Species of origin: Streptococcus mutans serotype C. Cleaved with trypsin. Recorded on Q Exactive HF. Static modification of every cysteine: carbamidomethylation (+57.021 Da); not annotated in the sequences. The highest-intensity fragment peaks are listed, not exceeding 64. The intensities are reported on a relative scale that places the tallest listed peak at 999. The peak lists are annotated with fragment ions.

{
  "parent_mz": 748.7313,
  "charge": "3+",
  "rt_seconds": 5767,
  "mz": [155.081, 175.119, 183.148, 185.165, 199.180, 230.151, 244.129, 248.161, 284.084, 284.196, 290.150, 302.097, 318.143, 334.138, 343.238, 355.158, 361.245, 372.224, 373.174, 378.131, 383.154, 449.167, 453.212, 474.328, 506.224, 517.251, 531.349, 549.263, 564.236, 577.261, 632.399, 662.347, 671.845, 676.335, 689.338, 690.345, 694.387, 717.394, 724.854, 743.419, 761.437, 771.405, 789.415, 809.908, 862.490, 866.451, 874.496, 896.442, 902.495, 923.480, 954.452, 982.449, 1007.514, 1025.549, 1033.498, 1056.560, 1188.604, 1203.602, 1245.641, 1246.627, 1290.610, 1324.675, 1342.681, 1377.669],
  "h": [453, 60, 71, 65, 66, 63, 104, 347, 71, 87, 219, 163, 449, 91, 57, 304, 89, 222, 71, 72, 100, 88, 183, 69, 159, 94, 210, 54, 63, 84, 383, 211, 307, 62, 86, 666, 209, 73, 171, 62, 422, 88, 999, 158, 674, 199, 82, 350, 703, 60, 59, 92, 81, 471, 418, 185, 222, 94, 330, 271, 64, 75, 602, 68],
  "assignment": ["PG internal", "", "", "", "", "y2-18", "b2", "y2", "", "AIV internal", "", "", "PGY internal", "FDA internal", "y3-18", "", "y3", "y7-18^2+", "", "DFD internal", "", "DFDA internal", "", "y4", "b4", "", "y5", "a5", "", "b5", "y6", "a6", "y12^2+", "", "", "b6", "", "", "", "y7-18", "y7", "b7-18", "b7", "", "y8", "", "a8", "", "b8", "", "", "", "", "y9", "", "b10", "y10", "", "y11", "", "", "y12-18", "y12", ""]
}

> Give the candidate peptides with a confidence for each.
KDFDAIVIPGYYTETGLITK, probability 0.99

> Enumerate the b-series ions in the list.
b2, b4, b5, b6, b7, b8 and b10.

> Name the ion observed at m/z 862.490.
It is y8 at m/z 862.490: the last 8 residues (TETGLITK), charge 1+.

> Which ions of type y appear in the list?
y2, y3, y4, y5, y6, y7, y8, y9, y10, y11 and y12.